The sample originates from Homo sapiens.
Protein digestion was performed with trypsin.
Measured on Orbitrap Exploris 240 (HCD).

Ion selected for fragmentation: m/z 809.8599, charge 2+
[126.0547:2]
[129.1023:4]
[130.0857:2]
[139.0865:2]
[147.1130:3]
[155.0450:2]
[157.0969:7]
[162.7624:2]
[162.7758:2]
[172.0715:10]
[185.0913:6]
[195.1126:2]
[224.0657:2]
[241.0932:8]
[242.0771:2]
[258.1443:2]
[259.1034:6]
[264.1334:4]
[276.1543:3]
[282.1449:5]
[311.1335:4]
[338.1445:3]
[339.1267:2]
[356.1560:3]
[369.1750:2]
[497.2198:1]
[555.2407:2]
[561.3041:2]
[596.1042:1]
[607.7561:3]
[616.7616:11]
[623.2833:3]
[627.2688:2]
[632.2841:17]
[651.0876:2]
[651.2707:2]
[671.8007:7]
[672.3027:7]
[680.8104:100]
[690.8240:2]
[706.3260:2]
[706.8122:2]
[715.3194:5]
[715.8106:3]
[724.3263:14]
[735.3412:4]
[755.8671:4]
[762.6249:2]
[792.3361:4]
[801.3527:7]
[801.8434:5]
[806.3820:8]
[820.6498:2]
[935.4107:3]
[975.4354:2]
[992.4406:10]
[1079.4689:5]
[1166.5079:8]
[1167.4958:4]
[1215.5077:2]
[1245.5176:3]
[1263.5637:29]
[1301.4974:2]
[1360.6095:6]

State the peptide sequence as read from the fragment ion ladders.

Neutral precursor mass: 1617.705 Da, from m/z 809.8599 at charge 2+.

y ions in order from the C-terminus, measured from water plus a proton (19.018):
y1 147.1130: +128.0952 = K
y2 276.1543: +129.0413 = E
y4 561.3041: +285.1498 = possibly E + R, or V + W (order not shown)
y(n) 735.3412: +174.0371 = a gap of unknown composition
y(n) 806.3820: +71.0408 = A
y(n) 935.4107: +129.0287 = E
y(n) 992.4406: +57.0299 = G
y(n) 1079.4689: +87.0283 = S
y(n) 1166.5079: +87.0390 = S
y(n) 1263.5637: +97.0558 = P
y(n) 1360.6095: +97.0458 = P
MH+ - last y ion: 258.10 = maybe E + E

From a start of one proton (1.007), the b ions read from the N-terminal end:
b2 172.0715: +171.0642 = possibly G + N (order not shown)
b3 259.1034: +87.0319 = S
b4 356.1560: +97.0526 = P
b(n) 627.2688: +271.1128 = possibly D + R (order not shown)

Partial sequence: [171.0642 Da]SPPSSGEA[174.0371 Da][285.1498 Da]EK.

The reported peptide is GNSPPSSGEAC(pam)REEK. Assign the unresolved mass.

Gap 171.0642 -> GN (171.064)
Gap 174.0371 -> C(pam) (174.046)
Gap 285.1498 -> RE (285.144)
Peptide mass: 1617.705 Da (calculated).

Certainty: 0.90
Fragment annotation: 129.1023: y1-H2O, 130.0857: y1-NH3, 147.1130: y1, 155.0450: b2-NH3, 157.0969: int(SP-CO), 172.0715: b2, 185.0913: int(SP), 195.1126: int(PP), 241.0932: b3-H2O, 242.0771: b3-NH3, 258.1443: y2-H2O, 259.1034: b3, 264.1334: int(SPP-H2O), 276.1543: y2, 282.1449: int(SPP), 338.1445: b4-H2O, 339.1267: b4-NH3, 356.1560: b4, 369.1750: int(SPPS), 555.2407: int(PPSSGE), 561.3041: y4, 607.7561: b12++, 623.2833: y11-H2O++, 627.2688: b7, 632.2841: y11++, 671.8007: y12-H2O++, 672.3027: y12-NH3++, 680.8104: y12++, 715.3194: y13-H2O++, 715.8106: y13-NH3++, 724.3263: y13++, 735.3412: y5, 801.3527: parent-NH3++, 806.3820: y6, 935.4107: y7, 992.4406: y8, 1079.4689: y9, 1166.5079: y10, 1263.5637: y11, 1360.6095: y12